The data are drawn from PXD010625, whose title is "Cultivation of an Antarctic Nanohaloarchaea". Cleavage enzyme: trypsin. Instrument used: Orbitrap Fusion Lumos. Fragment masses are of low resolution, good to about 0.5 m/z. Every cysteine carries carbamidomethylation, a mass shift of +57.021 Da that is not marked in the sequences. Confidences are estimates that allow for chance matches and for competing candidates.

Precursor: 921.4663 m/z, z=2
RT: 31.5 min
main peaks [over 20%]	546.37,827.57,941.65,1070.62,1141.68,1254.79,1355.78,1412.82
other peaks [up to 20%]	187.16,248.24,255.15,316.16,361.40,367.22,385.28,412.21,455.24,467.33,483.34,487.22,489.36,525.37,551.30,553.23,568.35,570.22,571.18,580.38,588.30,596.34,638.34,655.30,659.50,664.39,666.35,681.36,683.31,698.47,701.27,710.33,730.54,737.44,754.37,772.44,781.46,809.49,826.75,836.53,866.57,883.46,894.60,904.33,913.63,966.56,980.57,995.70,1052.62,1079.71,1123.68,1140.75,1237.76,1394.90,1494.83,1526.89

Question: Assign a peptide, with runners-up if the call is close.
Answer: {"DAENGTLAENPAIGGALTK": "99%"}

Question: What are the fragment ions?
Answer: [(248.24, "y(2) +TK"), (361.40, "y(3) +L"), (489.36, "y(5) +GA"), (546.37, "y(6) +G"), (659.50, "y(7) +I"), (730.54, "y(8) +A"), (827.57, "y(9) +P"), (941.65, "y(10) +N"), (1070.62, "y(11) +E"), (1141.68, "y(12) +A"), (1254.79, "y(13) +L"), (1355.78, "y(14) +T"), (1412.82, "y(15) +G"), (1526.89, "y(16) +N"), (187.16, "b(2) +DA"), (316.16, "b(3) +E"), (487.22, "b(5) +NG"), (588.30, "b(6) +T"), (701.27, "b(7) +L"), (772.44, "b(8) +A"), (809.49, "y(9)-H2O"), (1052.62, "y(11)-H2O"), (1123.68, "y(12)-H2O"), (1237.76, "y(13)-NH3"), (1394.90, "y(15)-H2O"), (412.21, "b(4)-H2O"), (570.22, "b(6)-H2O"), (683.31, "b(7)-H2O"), (754.37, "b(8)-H2O"), (883.46, "b(9)-H2O")]

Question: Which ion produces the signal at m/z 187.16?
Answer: The identity of the m/z 187.16 peak is b(2): the first 2 residues (DA), charge 1+.

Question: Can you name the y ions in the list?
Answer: y2, y3, y5, y6, y7, y8, y9, y10, y11, y12, y13, y14, y15 and y16.

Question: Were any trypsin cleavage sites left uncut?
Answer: No, none.